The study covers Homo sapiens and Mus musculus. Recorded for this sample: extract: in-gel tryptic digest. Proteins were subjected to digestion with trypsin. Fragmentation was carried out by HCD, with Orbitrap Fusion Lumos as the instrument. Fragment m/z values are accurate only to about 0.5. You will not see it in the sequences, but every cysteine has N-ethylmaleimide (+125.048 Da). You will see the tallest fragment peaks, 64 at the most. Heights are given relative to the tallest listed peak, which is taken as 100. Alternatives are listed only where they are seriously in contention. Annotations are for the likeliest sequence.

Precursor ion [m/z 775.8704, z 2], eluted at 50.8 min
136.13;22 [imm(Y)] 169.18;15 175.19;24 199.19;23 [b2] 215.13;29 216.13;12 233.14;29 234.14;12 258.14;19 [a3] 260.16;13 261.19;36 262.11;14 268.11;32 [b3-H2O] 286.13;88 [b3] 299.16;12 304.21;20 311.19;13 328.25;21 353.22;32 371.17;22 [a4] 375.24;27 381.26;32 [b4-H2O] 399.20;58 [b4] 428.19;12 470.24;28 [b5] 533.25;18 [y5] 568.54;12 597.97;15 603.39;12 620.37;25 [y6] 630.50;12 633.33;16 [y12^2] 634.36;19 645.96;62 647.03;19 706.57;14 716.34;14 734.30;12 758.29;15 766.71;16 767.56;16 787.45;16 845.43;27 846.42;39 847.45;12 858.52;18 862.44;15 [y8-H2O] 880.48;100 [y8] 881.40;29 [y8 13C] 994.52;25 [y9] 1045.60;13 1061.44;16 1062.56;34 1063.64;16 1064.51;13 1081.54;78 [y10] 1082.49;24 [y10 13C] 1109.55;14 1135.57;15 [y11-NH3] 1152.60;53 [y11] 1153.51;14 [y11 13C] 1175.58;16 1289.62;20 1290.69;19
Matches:
1) [Delta:H(2)C(2)]-DGSLASNPYSGDLTK | 85%
Bond coverage: 8 of 14
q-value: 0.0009
Observed mass: 1549.726 Da
Residues the ladder does not order: D1-G2, P8-Y9, G11-K15